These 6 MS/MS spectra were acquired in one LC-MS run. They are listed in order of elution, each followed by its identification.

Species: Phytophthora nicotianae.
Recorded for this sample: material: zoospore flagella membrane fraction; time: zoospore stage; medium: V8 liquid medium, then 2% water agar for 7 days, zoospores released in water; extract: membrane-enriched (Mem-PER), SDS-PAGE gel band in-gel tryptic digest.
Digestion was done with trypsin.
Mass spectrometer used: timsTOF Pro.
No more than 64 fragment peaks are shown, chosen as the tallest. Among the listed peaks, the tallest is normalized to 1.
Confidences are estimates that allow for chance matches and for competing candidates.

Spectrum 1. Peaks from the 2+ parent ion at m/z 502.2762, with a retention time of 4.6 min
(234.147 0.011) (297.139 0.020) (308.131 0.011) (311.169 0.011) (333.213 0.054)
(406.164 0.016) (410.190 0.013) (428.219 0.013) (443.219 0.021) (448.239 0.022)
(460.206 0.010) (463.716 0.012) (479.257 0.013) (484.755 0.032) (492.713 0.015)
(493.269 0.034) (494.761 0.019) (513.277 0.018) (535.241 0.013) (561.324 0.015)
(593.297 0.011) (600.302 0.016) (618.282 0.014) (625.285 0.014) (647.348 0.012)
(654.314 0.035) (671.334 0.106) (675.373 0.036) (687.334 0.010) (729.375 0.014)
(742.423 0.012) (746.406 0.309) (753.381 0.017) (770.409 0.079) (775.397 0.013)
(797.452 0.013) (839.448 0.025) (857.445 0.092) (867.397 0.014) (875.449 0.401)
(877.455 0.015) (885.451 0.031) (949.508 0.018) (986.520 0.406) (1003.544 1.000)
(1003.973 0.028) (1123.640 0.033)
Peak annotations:
m/z 234.147: y2
m/z 311.169: b3-H2O
m/z 333.213: y3
m/z 443.219: b4
m/z 448.239: y4
m/z 493.269: prec-H2O++
m/z 561.324: y5
m/z 654.314: b6-NH3
m/z 671.334: b6
m/z 675.373: y6
m/z 729.375: y7-NH3
m/z 746.406: y7
m/z 753.381: b7-NH3
m/z 770.409: b7
m/z 857.445: b8
m/z 875.449: y8
m/z 1003.544: prec
Candidate: KEANLDVSK
How sure: 99%
Also possible: none close

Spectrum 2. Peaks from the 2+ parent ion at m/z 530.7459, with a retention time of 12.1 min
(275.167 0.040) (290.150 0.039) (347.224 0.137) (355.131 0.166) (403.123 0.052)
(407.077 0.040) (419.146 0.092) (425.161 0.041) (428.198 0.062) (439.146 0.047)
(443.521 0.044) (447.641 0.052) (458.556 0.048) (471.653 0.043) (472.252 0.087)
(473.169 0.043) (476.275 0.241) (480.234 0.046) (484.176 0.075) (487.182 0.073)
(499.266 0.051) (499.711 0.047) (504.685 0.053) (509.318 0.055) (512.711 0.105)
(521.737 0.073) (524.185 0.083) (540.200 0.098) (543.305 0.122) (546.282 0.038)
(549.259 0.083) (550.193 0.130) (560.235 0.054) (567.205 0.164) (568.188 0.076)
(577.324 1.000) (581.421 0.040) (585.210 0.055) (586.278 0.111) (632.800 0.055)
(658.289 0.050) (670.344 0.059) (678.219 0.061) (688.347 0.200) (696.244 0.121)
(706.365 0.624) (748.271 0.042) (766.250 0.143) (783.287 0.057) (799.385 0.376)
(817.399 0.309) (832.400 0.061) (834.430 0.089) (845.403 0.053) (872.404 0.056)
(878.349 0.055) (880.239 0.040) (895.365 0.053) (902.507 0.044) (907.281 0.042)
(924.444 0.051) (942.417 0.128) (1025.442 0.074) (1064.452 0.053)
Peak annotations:
m/z 347.224: y3
m/z 355.131: b3
m/z 476.275: y4
m/z 484.176: b4
m/z 521.737: prec-H2O++
m/z 567.205: b5-H2O
m/z 568.188: b5-NH3
m/z 577.324: y5
m/z 585.210: b5
m/z 688.347: y6-H2O
m/z 696.244: b6-H2O
m/z 706.365: y6
m/z 783.287: b7-H2O
m/z 817.399: y7-NH3
m/z 834.430: y7
Candidate: (-17.03)-QDQETESIK
How sure: 99%
Also possible: none close

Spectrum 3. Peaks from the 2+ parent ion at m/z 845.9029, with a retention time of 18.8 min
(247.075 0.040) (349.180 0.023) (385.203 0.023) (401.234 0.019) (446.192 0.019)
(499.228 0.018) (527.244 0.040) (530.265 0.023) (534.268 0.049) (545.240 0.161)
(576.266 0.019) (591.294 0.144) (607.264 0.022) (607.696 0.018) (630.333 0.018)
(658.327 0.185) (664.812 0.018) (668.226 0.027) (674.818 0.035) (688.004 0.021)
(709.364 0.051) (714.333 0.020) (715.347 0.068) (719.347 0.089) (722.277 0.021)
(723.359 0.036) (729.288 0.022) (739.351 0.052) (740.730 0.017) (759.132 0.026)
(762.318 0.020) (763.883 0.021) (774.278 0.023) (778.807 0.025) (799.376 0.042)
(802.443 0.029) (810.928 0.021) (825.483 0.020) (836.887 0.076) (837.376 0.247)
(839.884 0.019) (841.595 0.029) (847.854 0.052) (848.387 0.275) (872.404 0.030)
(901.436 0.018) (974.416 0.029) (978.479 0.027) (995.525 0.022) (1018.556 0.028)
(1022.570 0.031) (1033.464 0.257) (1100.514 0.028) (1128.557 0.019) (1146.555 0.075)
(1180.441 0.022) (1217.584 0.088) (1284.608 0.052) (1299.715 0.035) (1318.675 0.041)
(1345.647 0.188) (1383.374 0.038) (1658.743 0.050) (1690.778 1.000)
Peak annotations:
m/z 247.075: b2
m/z 349.180: y3
m/z 534.268: y5
m/z 545.240: b5
m/z 591.294: y6
m/z 630.333: a6
m/z 658.327: b6
m/z 664.812: y13-NH3++
m/z 715.347: b7
m/z 719.347: y7
m/z 836.887: prec-H2O++
m/z 837.376: prec-NH3++
m/z 1033.464: y10
m/z 1100.514: b10
m/z 1128.557: y11-H2O
m/z 1146.555: y11
m/z 1217.584: y12
m/z 1345.647: y13
m/z 1690.778: prec
Candidate: DMVQALGEQQGGQSSR
How sure: 95%
Also possible: none close

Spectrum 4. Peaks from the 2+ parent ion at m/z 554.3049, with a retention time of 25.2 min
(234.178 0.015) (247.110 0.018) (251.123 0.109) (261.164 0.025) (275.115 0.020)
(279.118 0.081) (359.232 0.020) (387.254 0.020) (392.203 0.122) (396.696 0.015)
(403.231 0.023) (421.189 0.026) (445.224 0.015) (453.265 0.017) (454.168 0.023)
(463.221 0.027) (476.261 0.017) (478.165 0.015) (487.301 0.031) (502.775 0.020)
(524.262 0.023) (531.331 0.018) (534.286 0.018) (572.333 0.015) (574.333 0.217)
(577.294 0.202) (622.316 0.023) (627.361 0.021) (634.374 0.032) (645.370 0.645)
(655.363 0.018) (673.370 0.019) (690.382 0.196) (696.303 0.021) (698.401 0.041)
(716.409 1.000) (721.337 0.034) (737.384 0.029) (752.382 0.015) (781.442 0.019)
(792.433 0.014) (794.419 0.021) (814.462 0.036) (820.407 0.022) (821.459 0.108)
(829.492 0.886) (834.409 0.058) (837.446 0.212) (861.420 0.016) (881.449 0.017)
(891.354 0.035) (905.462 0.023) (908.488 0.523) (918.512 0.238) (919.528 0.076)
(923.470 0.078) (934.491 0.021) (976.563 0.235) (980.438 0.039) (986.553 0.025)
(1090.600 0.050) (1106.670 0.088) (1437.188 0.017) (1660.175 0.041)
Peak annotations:
m/z 251.123: a2
m/z 279.118: b2
m/z 392.203: b3
m/z 487.301: y4
m/z 574.333: y5
m/z 627.361: y6-H2O
m/z 645.370: y6
m/z 698.401: y7-H2O
m/z 716.409: y7
m/z 820.407: b8
m/z 829.492: y8
m/z 976.563: y9
Candidate: MFLAASQAIR
How sure: 99%
Also possible: none close

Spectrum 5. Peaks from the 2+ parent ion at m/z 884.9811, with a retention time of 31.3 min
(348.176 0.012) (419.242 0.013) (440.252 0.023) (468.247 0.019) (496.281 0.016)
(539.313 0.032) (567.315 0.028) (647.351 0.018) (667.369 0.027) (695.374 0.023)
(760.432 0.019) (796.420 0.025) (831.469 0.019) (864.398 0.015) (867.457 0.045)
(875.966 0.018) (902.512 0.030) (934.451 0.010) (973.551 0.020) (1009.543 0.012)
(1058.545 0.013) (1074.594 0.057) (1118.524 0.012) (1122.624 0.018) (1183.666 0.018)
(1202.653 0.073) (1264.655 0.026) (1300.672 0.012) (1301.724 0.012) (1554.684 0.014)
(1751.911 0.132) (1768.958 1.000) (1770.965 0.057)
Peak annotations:
m/z 440.252: a5
m/z 468.247: b5
m/z 496.281: int PDALV
m/z 567.315: b6
m/z 647.351: y6
m/z 695.374: b7
m/z 760.432: y7
m/z 796.420: b8
m/z 831.469: y8
m/z 867.457: b9
m/z 875.966: prec-H2O++
m/z 902.512: y9
m/z 973.551: y10
m/z 1009.543: b11
m/z 1074.594: y11
m/z 1122.624: b12
m/z 1202.653: y12
m/z 1301.724: y13
m/z 1768.958: prec
Candidate: APDALVQTAAALQTSGVR
How sure: 90%
Also possible: none close

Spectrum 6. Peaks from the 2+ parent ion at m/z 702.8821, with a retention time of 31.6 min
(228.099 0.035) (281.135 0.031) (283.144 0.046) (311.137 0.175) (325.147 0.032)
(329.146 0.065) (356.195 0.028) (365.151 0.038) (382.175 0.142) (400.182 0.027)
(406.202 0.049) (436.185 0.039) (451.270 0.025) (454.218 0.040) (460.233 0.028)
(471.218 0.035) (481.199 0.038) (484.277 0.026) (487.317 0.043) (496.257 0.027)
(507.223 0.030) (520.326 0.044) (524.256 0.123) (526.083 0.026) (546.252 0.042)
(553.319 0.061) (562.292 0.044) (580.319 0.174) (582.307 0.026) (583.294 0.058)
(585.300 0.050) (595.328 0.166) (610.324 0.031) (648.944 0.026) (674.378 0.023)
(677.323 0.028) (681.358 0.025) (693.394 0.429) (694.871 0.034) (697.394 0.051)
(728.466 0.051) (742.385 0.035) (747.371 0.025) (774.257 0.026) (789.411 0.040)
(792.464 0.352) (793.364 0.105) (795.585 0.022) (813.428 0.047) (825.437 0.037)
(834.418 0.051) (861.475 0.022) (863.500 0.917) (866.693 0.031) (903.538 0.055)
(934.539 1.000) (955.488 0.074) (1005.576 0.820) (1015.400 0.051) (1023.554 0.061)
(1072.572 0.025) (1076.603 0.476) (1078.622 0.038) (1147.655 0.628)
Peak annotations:
m/z 311.137: b3-H2O
m/z 329.146: b3
m/z 382.175: b4-H2O
m/z 400.182: b4
m/z 451.270: y3
m/z 471.218: b5
m/z 524.256: b6-H2O
m/z 562.292: y4-H2O
m/z 580.319: y4
m/z 693.394: y5
m/z 792.464: y6
m/z 825.437: b9
m/z 863.500: y7
m/z 934.539: y8
m/z 1005.576: y9
m/z 1076.603: y10
m/z 1147.655: y11
Candidate: EQAAAAAVIEYIR
How sure: 99%
Also possible: none close